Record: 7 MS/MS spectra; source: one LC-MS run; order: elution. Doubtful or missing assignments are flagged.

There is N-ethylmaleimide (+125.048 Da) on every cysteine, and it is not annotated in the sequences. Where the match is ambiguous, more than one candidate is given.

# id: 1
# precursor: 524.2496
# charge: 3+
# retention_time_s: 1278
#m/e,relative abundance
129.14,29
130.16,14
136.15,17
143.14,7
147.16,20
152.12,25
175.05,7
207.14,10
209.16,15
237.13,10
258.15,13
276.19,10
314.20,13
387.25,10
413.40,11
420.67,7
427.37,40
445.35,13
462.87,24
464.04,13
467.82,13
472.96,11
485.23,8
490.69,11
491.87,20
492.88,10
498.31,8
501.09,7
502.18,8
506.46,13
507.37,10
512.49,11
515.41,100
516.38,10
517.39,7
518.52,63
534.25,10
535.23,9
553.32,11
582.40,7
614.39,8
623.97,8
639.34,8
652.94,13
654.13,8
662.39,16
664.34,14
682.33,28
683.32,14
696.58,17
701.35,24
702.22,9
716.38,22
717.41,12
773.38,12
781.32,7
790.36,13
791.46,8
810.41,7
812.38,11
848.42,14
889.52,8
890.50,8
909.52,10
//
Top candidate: (ac)-HSGASAEVQKEEEK
Estimated probability: 50%
Neutral mass: 1569.727 Da
Peak labels: 147.16 -> y1+, 276.19 -> y2+, 534.25 -> y4+, 662.39 -> y5+, 790.36 -> y6+, 889.52 -> y7+, 445.35 -> y7++, 652.94 -> y12++, 696.58 -> y13++, 553.32 -> b6+, 682.33 -> b7+, 781.32 -> b8+, 909.52 -> b9+, 129.14 -> y1-H2O+, 258.15 -> y2-H2O+, 773.38 -> y6-NH3+, 664.34 -> b7-H2O+, 639.34 -> b12-H2O++, 152.12 -> a1+, 518.52 -> prec-H2O+++, 683.32 -> b7+ 13C, 791.46 -> y6+ 13C

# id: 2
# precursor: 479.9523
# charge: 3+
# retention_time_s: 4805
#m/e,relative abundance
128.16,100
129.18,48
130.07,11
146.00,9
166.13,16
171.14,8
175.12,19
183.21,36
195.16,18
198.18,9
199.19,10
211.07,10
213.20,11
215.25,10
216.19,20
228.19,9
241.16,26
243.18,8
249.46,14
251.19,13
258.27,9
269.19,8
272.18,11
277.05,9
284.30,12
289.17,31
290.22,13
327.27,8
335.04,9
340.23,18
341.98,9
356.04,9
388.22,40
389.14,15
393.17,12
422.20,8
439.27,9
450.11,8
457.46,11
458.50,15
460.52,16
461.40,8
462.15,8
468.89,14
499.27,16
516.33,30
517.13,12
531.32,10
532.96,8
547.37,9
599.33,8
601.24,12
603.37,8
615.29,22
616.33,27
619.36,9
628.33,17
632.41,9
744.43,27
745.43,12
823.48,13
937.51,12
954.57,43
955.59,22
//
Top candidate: (ac)-ILSKPIEVQVGGR
Estimated probability: 90%
Modified residues: acetylation on the N-terminus
Calculated monoisotopic mass: 1436.8351 Da
Precursor mass error: -0.0 ppm
Neutral mass: 1436.835 Da
Peak labels: 175.12 -> y1+, 289.17 -> y3+, 388.22 -> y4+, 516.33 -> y5+, 615.29 -> y6+, 744.43 -> y7+, 954.57 -> y9+, 269.19 -> b2+, 823.48 -> b7+, 632.41 -> b12++, 272.18 -> y3-NH3+, 499.27 -> y5-NH3+, 937.51 -> y9-NH3+, 251.19 -> b2-H2O+, 128.16 -> a1+, 241.16 -> a2+, 389.14 -> y4+ 13C, 517.13 -> y5+ 13C, 745.43 -> y7+ 13C, 955.59 -> y9+ 13C

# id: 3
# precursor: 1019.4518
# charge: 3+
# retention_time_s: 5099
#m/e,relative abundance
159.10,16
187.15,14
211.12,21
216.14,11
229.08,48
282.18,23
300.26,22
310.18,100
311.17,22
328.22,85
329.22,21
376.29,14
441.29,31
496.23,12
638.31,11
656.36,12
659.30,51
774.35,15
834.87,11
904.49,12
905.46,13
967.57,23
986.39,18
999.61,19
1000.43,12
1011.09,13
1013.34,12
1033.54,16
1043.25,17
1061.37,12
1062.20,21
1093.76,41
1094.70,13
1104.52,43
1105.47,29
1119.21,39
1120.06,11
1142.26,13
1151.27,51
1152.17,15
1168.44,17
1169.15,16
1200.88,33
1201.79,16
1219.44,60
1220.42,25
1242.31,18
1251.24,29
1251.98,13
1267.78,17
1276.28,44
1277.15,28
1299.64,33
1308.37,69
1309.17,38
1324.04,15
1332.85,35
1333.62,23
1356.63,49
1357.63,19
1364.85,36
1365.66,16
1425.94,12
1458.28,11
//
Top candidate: (carb)-VSVINTVDTSHEDM(ox)IHDAQMDYYGTR
Estimated probability: 25%
Neutral mass: 3055.334 Da
Peak labels: 496.23 -> y4+, 659.30 -> y5+, 774.35 -> y6+, 905.46 -> y7+, 1033.54 -> y8+, 1104.52 -> y9+, 1219.44 -> y10+, 1356.63 -> y11+, 999.61 -> y16++, 1043.25 -> y17++, 1093.76 -> y18++, 1151.27 -> y19++, 1200.88 -> y20++, 1251.24 -> y21++, 1308.37 -> y22++, 1364.85 -> y23++, 1142.26 -> b20++ or y19-H2O++, 1105.47 -> y9+ 13C, 1220.42 -> y10+ 13C, 1357.63 -> y11+ 13C

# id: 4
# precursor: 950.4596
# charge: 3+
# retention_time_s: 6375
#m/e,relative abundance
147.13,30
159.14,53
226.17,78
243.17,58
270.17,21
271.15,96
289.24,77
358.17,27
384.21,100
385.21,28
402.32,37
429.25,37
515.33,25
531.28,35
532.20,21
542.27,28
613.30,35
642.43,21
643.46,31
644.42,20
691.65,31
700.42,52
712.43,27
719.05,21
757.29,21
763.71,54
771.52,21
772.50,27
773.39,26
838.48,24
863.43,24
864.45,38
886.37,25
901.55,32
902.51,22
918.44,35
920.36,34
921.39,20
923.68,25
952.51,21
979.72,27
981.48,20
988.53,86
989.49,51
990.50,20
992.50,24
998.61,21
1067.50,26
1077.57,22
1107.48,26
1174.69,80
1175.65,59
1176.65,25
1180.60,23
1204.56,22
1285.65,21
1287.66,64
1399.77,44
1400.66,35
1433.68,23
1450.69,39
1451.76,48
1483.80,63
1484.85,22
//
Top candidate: not identified
Neutral mass: 2848.357 Da

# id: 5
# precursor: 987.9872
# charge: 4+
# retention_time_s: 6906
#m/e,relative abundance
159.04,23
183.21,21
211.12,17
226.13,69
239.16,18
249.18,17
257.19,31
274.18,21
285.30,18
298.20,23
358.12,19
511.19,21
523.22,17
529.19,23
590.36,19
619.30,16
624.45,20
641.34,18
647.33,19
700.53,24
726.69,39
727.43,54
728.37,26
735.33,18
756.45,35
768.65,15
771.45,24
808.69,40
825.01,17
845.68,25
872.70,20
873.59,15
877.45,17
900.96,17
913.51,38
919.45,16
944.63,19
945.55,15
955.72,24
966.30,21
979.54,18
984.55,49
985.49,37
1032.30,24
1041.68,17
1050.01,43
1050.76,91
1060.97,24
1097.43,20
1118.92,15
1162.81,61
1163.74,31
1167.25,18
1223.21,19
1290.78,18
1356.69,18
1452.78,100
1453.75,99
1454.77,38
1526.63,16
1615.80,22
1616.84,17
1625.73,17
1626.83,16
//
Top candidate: (ac)-ELEDLEVDGQKVEVPQPLSWYPEELAWHTNLSR
Estimated probability: 50%
Neutral mass: 3947.920 Da
Peak labels: 590.36 -> y5+, 727.43 -> y6+, 913.51 -> y7+, 984.55 -> y8+, 1452.78 -> y12+, 1615.80 -> y13+, 1050.01 -> y17++, 700.53 -> y17+++, 1162.81 -> y19++, 285.30 -> b2+, 529.19 -> b4+, 771.45 -> b6+, 1526.63 -> b13+, 1625.73 -> b14+, 511.19 -> b4-H2O+, 257.19 -> a2+, 808.69 -> y20+++ or y13++, 159.04 -> Imm-W, 728.37 -> y6+ 13C, 1453.75 -> y12+ 13C, 1616.84 -> y13+ 13C, 1626.83 -> b14+ 13C

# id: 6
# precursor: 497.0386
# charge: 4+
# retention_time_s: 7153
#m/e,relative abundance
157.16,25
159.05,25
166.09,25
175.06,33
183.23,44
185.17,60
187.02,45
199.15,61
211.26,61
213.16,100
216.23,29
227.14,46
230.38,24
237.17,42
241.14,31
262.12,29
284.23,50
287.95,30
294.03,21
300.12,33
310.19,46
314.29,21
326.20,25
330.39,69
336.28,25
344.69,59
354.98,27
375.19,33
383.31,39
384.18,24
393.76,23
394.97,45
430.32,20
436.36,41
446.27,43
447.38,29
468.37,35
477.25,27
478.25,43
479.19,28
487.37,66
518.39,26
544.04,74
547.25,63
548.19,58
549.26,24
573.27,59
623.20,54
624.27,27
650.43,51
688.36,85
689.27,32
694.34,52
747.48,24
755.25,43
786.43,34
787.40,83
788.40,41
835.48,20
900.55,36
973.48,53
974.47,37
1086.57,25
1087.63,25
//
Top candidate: (ac)-VVVHPLVLLSVVDHFNR
Estimated probability: 80%
Neutral mass: 1984.125 Da
Peak labels: 175.06 -> y1+, 436.36 -> y3+, 573.27 -> y4+, 688.36 -> y5+, 787.40 -> y6+, 973.48 -> y8+, 487.37 -> y8++, 1086.57 -> y9+, 544.04 -> y9++, 755.25 -> y13++, 241.14 -> b2+, 477.25 -> b4+, 287.95 -> b5++, 786.43 -> b7+, 393.76 -> b7++, 157.16 -> y1-H2O+, 213.16 -> a2+, 689.27 -> y5+ 13C, 788.40 -> y6+ 13C, 974.47 -> y8+ 13C

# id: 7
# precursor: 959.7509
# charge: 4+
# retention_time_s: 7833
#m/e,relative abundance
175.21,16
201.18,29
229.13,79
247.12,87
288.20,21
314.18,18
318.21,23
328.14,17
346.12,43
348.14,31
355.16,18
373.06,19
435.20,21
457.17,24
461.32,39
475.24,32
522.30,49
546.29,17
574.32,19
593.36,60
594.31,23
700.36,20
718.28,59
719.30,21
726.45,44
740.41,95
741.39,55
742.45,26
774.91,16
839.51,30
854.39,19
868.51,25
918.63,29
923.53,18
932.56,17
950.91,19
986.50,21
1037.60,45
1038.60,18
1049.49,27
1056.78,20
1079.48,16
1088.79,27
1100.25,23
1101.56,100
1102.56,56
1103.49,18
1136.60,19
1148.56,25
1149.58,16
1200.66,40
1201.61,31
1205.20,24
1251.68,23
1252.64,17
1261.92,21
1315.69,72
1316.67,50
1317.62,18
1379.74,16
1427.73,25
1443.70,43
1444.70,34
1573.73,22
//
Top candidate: AEFILPN(deam)GQEVDLPISYLTSVSSLIVWHPANPAEK
Estimated probability: 75%
Neutral mass: 3834.974 Da
Peak labels: 726.45 -> y7+, 1049.49 -> y9+, 1148.56 -> y10+, 774.91 -> y14++, 918.63 -> y17++, 1056.78 -> y19++, 1100.25 -> y20++, 1205.20 -> y22++, 201.18 -> b2+, 348.14 -> b3+, 461.32 -> b4+, 574.32 -> b5+, 1427.73 -> b13+, 1261.92 -> y23++ or y11+, 1149.58 -> y10+ 13C

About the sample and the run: Species in the dataset: Homo sapiens and Mus musculus. The study asks whether disrupting selenocysteine metabolism upstream of GPX4 drives oxidative cell death, measuring protein S-cysteinylation. PSTK-knockout human HT-1080 cells and Txnrd1-knockout mouse Pfa1 cells were treated with or without buthionine sulfoximine to deplete glutathione, in the presence of liproxstatin-1, and cysteinylated, NEM-capped and unmodified cysteines were quantified in the same run. In situ TCA precipitation, lysis with NEM thiol blocking, acetone re-precipitation, in-gel trypsin digestion; C18 nanoLC 130-min gradient, Orbitrap Fusion Lumos with FAIMS (-40/-55/-70 V), DDA with HCD and ion-trap MS2. Digested with trypsin. Which instrument and fragmentation? Orbitrap Fusion Lumos and HCD. Low-resolution MS/MS; allow 0.5 m/z on fragment masses.